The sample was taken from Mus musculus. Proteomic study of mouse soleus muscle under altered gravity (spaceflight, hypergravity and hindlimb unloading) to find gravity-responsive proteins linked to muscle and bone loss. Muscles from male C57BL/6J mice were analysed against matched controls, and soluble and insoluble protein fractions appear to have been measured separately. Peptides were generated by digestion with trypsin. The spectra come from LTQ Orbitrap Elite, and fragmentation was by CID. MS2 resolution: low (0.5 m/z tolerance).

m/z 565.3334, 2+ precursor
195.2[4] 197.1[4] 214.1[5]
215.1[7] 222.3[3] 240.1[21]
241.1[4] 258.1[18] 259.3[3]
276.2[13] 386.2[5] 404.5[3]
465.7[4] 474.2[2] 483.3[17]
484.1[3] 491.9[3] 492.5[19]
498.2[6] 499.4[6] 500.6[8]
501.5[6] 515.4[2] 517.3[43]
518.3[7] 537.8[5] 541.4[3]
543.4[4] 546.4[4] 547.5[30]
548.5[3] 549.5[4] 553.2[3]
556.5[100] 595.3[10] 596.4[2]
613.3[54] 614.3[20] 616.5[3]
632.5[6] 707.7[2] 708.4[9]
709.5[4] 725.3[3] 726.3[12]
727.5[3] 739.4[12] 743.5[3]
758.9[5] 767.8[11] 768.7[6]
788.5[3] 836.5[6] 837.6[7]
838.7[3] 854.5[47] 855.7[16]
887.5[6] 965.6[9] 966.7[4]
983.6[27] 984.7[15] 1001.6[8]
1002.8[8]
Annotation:
m/z 215.1: a2
m/z 258.1: y2-18
m/z 276.2: y2
m/z 517.3: y4
m/z 518.3: y4 M+1
m/z 556.5: precursor-18^2
m/z 595.3: b5-18
m/z 613.3: b5
m/z 632.5: y5
m/z 708.4: b6-18
m/z 726.3: b6
m/z 727.5: b6 M+1
m/z 788.5: y6
m/z 836.5: b7-18
m/z 837.6: b7-17
m/z 838.7: b7-17 M+1
m/z 854.5: b7
m/z 855.7: b7 M+1
m/z 887.5: y7
m/z 965.6: b8-18
m/z 966.7: b8-18 M+1
m/z 983.6: b8
m/z 984.7: b8 M+1
Best hit: EIVRDIKEK
Confidence: strong
Modified residues: none; Molecular formula: C49H88N14O16; Measured neutral mass: 1128.652 Da; Residues the ladder does not order: E1-I2